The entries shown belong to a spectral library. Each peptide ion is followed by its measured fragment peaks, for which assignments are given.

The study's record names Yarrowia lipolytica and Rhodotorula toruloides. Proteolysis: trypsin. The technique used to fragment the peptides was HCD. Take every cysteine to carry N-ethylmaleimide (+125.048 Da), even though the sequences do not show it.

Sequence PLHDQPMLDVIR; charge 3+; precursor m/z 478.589
110.070 79 Imm-H
114.132 19
115.086 33
116.070 26
120.022 25
120.080 67
129.101 97
130.086 29
136.075 200
147.112 130
153.101 35
157.133 52
175.118 154 y1
178.314 164
185.128 27
185.164 37
189.014 31
196.142 30
201.105 49 int(PM-28)
229.099 67 int(PM)
240.631 44
249.164 40
271.176 38 y2-17
286.151 55
288.202 80 y2
289.158 37
296.147 233 b5^2
305.181 114
306.184 222
310.175 44
316.168 33
322.164 133
330.676 143
332.126 43
336.160 112 b6-17^2
342.145 50
344.673 685 b6^2
363.682 42
372.194 213
381.152 50 int(HDQ)
385.259 37
387.271 308 y3
387.685 43
396.196 74
399.206 62
410.197 68 b7^2
413.876 33
422.241 209 y7^2
460.221 217
463.229 94 b4
480.257 54
502.297 715 y4
522.226 44
563.295 55 a5
573.274 86 b5-18
591.288 503 b5
615.205 39
615.382 999 y5
746.421 199 y6
802.357 57 b7-17
819.378 167 b7
842.389 41
843.471 197 y7
1265.135 36
Confidence: almost certain

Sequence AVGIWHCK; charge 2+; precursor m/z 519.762
110.070 18 Imm-H
120.080 112
129.101 27 y1-18
130.085 23 y1-17
143.117 590 a2
143.130 14
147.112 40 y1
159.091 14 Imm-W
171.112 188 b2
177.101 229
205.096 56
221.127 81
228.133 93 b3
249.122 30
294.180 19
313.222 67 a4
324.144 33 int(WH)
341.217 23 b4
349.656 20 y4^2
366.122 14 int(HC)
375.169 85 y2
406.198 26 y5^2
407.263 14
434.709 265 y6^2
466.255 21
471.260 33
481.785 14
482.287 37
484.243 154 y7^2
486.604 16
486.937 18
489.237 19
494.249 44 int(GIWH)
502.243 58
510.273 18
510.757 13 prec-18^2
512.227 99 y3
513.258 17
539.801 15
552.202 15 int(WHC)
567.810 20
568.312 60
611.326 59
611.828 205
617.343 21
664.352 17 b6
666.842 17
667.345 85
675.847 49
676.349 240
687.378 14
688.381 28
698.306 307 y4
722.306 35
773.424 18
788.424 30
789.426 82
811.390 57 y5
816.386 13
844.459 13
850.399 18
868.411 999 y6
941.516 16
967.476 28 y7
Confidence: almost certain

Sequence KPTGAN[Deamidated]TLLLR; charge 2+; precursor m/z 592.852
110.070 39
120.080 41
126.054 40
129.101 70
130.064 30
130.085 30
141.101 239
147.112 63
167.117 34
169.096 167
172.070 51
175.117 52 y1
178.310 28
178.328 47
195.113 25
226.154 90 b2
227.113 27
244.164 34
266.150 37
345.146 66
346.149 68
413.712 26
471.607 30
479.260 70
489.737 25
493.219 37
503.959 285
504.293 174
504.627 31
528.804 106 y10^2
536.309 162
536.644 106
536.986 24
564.353 37
568.660 108
568.996 64
570.284 31 b6
574.286 24
575.265 24
578.328 49
583.273 26
583.846 154 prec-18^2
615.417 123 y5
622.862 52
658.382 25
706.907 278
725.364 47
730.446 62 y6
746.920 51
755.433 454
795.452 29
795.941 25
803.960 999
804.133 36
826.411 71
849.441 27
858.502 69 y8
892.495 40
913.438 91
941.529 24
959.549 174 y9
1014.488 46
1056.603 179 y10
1070.462 73
Confidence: almost certain

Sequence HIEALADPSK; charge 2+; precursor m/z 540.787
110.070 330 Imm-H
119.048 38
126.054 52
129.101 314 y1-18
130.085 83 y1-17
132.598 27
136.075 937
138.248 26
147.112 310 y1
175.117 55
178.316 78
205.585 31
207.111 60
223.154 499 a2
234.144 88 y2
251.149 441 b2
257.138 44
260.195 78
285.133 60
313.187 64 y3-18
331.196 853 y3
337.084 87
362.180 56 b3-18
380.195 71 b3
382.141 47
388.255 52
393.109 71
410.138 70
426.247 52
427.173 52
445.119 59
446.223 50 y4
449.709 91
451.227 68 b4
468.712 88
482.236 132
491.240 53
496.244 38
508.703 44
509.204 51
513.274 59
517.277 44
517.715 999
522.233 162
523.260 55
531.238 71
531.784 49 prec-18^2
564.309 91 b5
635.350 57 b6
638.827 58
653.324 126
670.350 504
701.378 77 y7
739.371 55
750.375 572 b7
775.235 77
795.359 51
812.412 48 y8-18
820.283 64
830.423 622 y8
871.358 298
898.398 81
916.416 463
943.503 188 y9
Confidence: almost certain

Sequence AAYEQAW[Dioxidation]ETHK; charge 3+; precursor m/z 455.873
110.070 168 Imm-H
110.232 36
115.086 569 a2
128.125 37
129.065 60
129.101 132 y1-18
130.064 80
130.085 118 y1-17
136.075 999 Imm-Y
143.080 199 b2
143.117 39
147.112 149 y1
165.283 39
174.054 72
175.118 78
178.314 127
178.331 55
181.218 49
187.106 156
203.804 49
207.112 254 int(AY-28)
212.101 64
215.102 57
227.102 161
235.106 140 int(AY)
235.149 68
240.097 125
265.117 409 int(YE-28)
266.161 67 y2-18
284.170 95 y2
293.112 269 int(YE)
311.137 48
320.748 58
327.131 67
342.129 212
385.221 104 y3
402.185 101 y6^2
408.516 84 y9^3
421.173 77 int(YEQ)
446.712 71
457.703 293 y7-17^2
465.674 64
466.216 146 y7^2
496.257 61 y4-18
507.721 49
513.218 145
514.261 127 y4
521.732 468 y8-18^2
530.737 180 y8^2
543.257 74
594.252 72
603.756 62 y9-17^2
612.268 516 y9^2
647.789 114 y10^2
673.387 71
715.303 93 y5-17
732.329 215 y5
778.387 57
803.364 539 y6
913.415 116 y7-18
914.395 328 y7-17
931.424 353 y7
1025.432 76
1060.464 231 y8
Confidence: highly likely